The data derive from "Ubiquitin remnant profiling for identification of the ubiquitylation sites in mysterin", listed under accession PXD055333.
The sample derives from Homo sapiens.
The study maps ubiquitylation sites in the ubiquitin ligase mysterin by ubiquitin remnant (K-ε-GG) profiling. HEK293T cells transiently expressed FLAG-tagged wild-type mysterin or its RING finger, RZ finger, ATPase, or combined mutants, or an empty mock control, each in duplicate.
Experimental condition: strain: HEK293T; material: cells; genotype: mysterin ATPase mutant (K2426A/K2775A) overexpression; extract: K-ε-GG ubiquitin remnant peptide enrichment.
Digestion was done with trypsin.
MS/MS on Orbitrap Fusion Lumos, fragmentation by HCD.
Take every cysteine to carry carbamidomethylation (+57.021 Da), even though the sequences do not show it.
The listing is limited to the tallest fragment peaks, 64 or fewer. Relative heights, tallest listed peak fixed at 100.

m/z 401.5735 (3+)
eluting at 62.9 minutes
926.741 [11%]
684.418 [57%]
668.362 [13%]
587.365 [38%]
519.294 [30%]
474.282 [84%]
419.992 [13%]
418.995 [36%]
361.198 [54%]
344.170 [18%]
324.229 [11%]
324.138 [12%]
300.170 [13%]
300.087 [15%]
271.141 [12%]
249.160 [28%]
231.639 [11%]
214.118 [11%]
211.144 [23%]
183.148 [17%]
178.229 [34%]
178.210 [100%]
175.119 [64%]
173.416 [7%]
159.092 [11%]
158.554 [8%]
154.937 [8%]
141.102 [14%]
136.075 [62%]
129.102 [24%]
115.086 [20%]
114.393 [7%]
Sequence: LYK[GG]PILWR
Confidence: near certain, 99%
Precursor mass error: +1.3 ppm
Matched intensity: 59%
Cleavages seen: 5 of 7
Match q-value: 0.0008
Order not shown by the fragments: L1-K3
Assignments: y3 = 474.28, y1 = 175.12, immonium Y = 136.08, y5 = 684.42, y2 = 361.20, y4 = 587.37, b3 = 519.29, a2 = 249.16, int. PI = 211.14, y2-17 = 344.17, int. PI-28 = 183.15, int. LW = 300.17, immonium W = 159.09, int. PIL = 324.23